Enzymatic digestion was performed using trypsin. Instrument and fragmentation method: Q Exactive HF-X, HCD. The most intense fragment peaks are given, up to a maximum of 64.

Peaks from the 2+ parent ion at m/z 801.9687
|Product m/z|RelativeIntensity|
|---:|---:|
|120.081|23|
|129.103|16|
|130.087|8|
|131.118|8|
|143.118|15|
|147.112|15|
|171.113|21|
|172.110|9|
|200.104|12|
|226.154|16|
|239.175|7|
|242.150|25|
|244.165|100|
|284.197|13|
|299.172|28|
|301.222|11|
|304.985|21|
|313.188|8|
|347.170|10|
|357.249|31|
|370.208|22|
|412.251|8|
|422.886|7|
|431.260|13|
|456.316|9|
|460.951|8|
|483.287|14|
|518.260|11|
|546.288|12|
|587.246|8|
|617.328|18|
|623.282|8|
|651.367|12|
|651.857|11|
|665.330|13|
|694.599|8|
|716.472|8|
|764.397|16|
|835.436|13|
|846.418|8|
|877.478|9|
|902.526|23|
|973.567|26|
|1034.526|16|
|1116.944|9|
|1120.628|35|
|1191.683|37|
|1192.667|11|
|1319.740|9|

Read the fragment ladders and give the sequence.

For precursor m/z 801.9687 and charge 2+: neutral mass 1601.923 Da.

For the y series, read from the C-terminus and start from water plus a proton (19.018):
y1 147.112: +128.094 = K
y2 244.165: +97.053 = P
y3 357.249: +113.084 = L/I
y4 456.316: +99.067 = V
y6 716.472: +260.156 = a gap that fits F + L/I (order open)
y8 902.526: +186.054 = a gap that fits A + D, or E + G (order open)
y9 973.567: +71.041 = A
y10 1120.628: +147.061 = F
y11 1191.683: +71.055 = A
y12 1319.740: +128.057 = Q
Step from the last y ion to MH+: 283.19 = a gap (residues unknown)

In the b series, reading runs from the N-terminus and begins at a proton (1.007):
b2 171.113: +170.106 = a gap that fits A + V, or G + L/I (order open)
b3 284.197: +113.084 = L/I
b4 412.251: +128.054 = Q
b5 483.287: +71.036 = A
b(n) 1034.526: +551.239 = a gap (residues unknown)

b 1034.526 plus y 716.472 differs from the neutral mass plus two protons by 147.06 = F
b 1034.526 plus y 456.316 differs from the neutral mass plus two protons by 113.10 = L/I

From these steps alone: <gap 170.106>LQAFA<gap 186.054>FLVLPK. I and L are not distinguished.

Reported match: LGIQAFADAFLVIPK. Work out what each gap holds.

The gap of 170.106 is LG, calculated 170.106.
The gap of 186.054 is DA, calculated 186.064.
Total: 1601.918 Da calculated, 1601.923 Da from the precursor.

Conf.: almost certain
Ions assigned: imm. F = 120.081; y1-H2O+ = 129.103; y1-NH3+ = 130.087; a2+ = 143.118; y1+ = 147.112; b2+ = 171.113; int QA = 200.104; y2-H2O+ = 226.154; int IQ = 242.150; y2+ = 244.165; b3+ = 284.197; int GIQ = 299.172; int IQA = 313.188; int QAF = 347.170; y3+ = 357.249; int GIQA = 370.208; b4+ = 412.251; y4+ = 456.316; b5+ = 483.287; y12-H2O++ = 651.367; y12-NH3++ = 651.857; y6+ = 716.472; y8+ = 902.526; y9+ = 973.567; b10+ = 1034.526; y10+ = 1120.628; y11+ = 1191.683; y12+ = 1319.740